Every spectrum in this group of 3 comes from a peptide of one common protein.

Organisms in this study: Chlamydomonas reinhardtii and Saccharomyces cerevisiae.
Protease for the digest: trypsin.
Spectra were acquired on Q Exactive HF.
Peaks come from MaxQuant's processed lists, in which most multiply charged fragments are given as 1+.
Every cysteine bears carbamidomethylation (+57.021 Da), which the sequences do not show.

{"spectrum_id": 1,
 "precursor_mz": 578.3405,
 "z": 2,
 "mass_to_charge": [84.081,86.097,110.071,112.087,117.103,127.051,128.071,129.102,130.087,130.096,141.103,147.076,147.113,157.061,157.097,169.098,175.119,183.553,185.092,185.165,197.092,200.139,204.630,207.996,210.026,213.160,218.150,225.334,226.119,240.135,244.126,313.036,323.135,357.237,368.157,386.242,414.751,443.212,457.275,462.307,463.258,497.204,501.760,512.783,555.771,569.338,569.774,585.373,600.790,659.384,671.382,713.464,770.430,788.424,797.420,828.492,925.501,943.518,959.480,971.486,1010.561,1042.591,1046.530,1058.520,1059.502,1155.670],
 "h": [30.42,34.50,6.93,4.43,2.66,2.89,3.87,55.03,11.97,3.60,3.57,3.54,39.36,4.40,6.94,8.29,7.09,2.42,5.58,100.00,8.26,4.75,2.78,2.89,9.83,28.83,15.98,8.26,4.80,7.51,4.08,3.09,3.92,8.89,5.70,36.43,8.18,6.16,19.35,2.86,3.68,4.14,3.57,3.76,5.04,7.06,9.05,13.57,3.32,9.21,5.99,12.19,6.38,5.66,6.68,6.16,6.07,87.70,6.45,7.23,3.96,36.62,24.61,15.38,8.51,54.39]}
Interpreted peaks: 84.081 is K-NH3 immonium, 86.097 is L/I immonium, 129.102 is y1-H2O, 130.087 is y1-NH3, 141.103 is AP-CO internal, 147.113 is y1, 169.098 is AP internal, 185.165 is a2, 200.139 is y2-H2O, 213.160 is b2, 218.150 is y2, 240.135 is APA internal, 357.237 is y7²⁺, 386.242 is y4, 414.751 is y8²⁺, 443.212 is b4, 457.275 is y5, 463.258 is y9-H2O²⁺, 569.338 is p-H2O²⁺, 585.373 is y6, 713.464 is y7, 770.430 is b7, 828.492 is y8, 925.501 is y9-H2O, 943.518 is y9, 1042.591 is y10, 1155.670 is p
Possible sequences:
1. LVDDKKAPAAK, secure

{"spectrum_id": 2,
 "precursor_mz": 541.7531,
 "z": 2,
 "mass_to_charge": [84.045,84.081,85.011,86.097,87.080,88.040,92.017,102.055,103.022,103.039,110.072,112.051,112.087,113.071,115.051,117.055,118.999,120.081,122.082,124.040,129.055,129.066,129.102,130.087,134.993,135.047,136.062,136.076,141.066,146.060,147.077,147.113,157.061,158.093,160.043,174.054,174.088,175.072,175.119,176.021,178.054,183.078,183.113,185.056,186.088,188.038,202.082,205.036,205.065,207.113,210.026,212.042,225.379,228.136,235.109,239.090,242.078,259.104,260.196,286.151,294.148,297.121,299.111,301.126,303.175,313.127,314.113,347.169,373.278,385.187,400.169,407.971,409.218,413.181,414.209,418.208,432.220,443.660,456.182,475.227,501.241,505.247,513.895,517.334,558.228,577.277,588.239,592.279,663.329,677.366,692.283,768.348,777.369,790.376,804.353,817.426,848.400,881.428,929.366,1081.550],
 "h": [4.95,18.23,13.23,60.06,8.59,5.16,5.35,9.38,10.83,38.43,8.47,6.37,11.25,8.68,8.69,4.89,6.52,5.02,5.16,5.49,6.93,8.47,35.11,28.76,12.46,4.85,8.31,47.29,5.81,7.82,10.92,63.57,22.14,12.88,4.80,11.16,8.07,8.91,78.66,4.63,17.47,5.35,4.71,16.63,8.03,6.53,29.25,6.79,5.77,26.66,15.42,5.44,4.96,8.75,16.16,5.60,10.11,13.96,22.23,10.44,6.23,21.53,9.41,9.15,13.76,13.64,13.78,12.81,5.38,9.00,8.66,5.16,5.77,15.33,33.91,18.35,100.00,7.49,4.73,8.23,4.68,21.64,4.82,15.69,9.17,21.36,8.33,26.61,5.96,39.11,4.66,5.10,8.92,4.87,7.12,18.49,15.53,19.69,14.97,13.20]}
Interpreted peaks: 84.081 is K-NH3 immonium, 86.097 is L/I immonium, 129.102 is y1-H2O, 130.087 is y1-NH3, 147.113 is y1, 174.088 is a2, 185.056 is b2-NH3, 202.082 is b2, 242.078 is b3-NH3, 259.104 is b3, 260.196 is y2, 373.278 is y3, 517.334 is y5, 677.366 is y6, 817.426 is y8-CH4SO, 881.428 is y8
Possible sequences:
1. SNGM(+15.99)CGSIIK, secure

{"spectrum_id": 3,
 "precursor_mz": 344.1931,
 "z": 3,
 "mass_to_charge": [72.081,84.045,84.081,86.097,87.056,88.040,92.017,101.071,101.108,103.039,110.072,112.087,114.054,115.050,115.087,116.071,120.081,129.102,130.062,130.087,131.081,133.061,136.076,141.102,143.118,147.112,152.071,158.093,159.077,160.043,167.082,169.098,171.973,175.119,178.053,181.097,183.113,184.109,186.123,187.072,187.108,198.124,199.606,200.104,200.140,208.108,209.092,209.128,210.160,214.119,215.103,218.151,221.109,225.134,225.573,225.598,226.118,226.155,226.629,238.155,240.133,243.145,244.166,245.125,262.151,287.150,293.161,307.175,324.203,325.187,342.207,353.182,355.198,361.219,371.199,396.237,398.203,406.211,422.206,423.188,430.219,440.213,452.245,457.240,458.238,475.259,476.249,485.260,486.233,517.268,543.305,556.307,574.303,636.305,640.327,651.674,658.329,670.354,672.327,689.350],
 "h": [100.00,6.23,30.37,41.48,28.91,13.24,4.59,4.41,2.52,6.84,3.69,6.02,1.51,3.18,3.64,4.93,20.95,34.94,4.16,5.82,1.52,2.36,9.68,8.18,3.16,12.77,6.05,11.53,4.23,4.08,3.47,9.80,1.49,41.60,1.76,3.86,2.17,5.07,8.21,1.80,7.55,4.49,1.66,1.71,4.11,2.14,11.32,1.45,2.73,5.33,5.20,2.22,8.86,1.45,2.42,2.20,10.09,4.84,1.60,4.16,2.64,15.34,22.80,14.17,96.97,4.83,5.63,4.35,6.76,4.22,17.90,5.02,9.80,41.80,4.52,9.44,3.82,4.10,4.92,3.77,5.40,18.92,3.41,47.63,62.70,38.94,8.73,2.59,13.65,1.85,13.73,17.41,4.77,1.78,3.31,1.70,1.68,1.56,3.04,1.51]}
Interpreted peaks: 72.081 is V immonium, 84.081 is K-NH3 immonium, 87.056 is a1, 88.040 is D immonium, 101.108 is K immonium, 112.087 is R-NH3 immonium, 158.093 is y1-NH3, 169.098 is VS-H2O internal, 175.119 is y1, 186.123 is VN-CO internal, 187.108 is VS internal, 214.119 is VN internal, 215.103 is VD internal, 225.134 is b2-H2O, 226.118 is b2-NH3, 243.145 is b2, 245.125 is y2-NH3, 262.151 is y2, 324.203 is b3-H2O, 325.187 is b3-NH3, 361.219 is y3, 440.213 is b4-NH3, 457.240 is b4, 458.238 is y4-NH3, 475.259 is y4, 556.307 is b5, 670.354 is b6, 672.327 is y6-NH3
Possible sequences:
1. NKVDVNVSR, secure

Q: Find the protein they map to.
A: Glutamate--tRNA ligase, cytoplasmic (GUS1, P46655, Saccharomyces cerevisiae).

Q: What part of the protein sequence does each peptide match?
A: LVDDKKAPAAK (37-47), SNGMCGSIIK (130-139), NKVDVNVSR (140-148).

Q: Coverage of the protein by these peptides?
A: Coverage = 30/708 residues = 4%.